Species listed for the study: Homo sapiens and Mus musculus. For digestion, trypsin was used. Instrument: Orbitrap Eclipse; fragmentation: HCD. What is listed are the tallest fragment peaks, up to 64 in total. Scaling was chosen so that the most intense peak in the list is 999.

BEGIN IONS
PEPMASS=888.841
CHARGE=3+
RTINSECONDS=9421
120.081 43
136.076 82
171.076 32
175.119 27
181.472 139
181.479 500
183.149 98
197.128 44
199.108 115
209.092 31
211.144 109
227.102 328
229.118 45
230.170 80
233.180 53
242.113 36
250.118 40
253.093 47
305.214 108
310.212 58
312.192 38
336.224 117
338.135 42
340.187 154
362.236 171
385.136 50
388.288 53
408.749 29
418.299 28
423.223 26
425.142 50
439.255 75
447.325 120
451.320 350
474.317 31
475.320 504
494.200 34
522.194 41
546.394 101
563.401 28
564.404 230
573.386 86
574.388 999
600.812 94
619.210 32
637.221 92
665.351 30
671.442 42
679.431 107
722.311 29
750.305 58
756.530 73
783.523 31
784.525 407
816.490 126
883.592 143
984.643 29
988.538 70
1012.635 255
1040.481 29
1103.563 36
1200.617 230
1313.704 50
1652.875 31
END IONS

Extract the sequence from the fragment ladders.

Given a precursor m/z of 888.841 and a charge of 3+, the neutral mass equals 2663.501 Da.

Reading from the C-terminal end, the y series starts at water plus a proton (19.018):
y1 451.320: +432.302 = K(+304.21)
y2 564.404: +113.084 = L/I
y3 679.431: +115.027 = D
y4 816.490: +137.059 = H
y6 988.538: +172.048 = maybe D + G; order not shown
y7 1103.563: +115.025 = D
y8 1200.617: +97.054 = P
y9 1313.704: +113.087 = L/I
y? 1652.875: +339.171 = an unread stretch
Beyond the last y ion, up to the whole peptide (MH+): 1011.63 = an unread stretch

b-ion series, N-terminus onward, starting at 1.007 (a proton):
b1 362.236: +361.229 = G with the terminal +304.21
b2 475.320: +113.084 = L/I
b3 574.388: +99.068 = V
b4 671.442: +97.054 = P
b5 784.525: +113.083 = L/I
b6 883.592: +99.067 = V
b7 1012.635: +129.043 = E

That gives [TMTpro]-GLVPLVE<gap 339.171>LPD<gap 172.048>HDLK[TMTpro]; these steps do not settle the rest. I and L are not distinguished.

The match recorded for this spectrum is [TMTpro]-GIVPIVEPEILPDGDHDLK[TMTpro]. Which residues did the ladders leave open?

Gap 339.171 -> PEI (339.179)
Gap 172.048 -> GD (172.048)
Calculated mass 2663.503 Da; observed 2663.501 Da.

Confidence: 0.99
What each peak is: internal-PI-CO (183.149); internal-VP (197.128); internal-EP-CO (199.108); internal-EP-H2O (209.092); internal-PI (211.144); internal-EP (227.102); internal-VE (229.118); internal-DH (253.093); cleaved tag (305.214); internal-IVP (310.212); internal-PEI (340.187); b1 (362.236); internal-PDGD (385.136); y4++ (408.749); internal-DGDH (425.142); internal-PIVE (439.255); a2 (447.325); y1 (451.320); b2 (475.320); internal-PDGDH (522.194); a3 (546.394); y2 (564.404); b3 (574.388); y8++ (600.812); internal-PDGDHD (637.221); internal-PIVEPE (665.351); b4 (671.442); y3 (679.431); a5 (756.530); b5 (784.525); y4 (816.490); b6 (883.592); a7 (984.643); y6 (988.538); b7 (1012.635); y7 (1103.563); y8 (1200.617); y9 (1313.704); y12 (1652.875)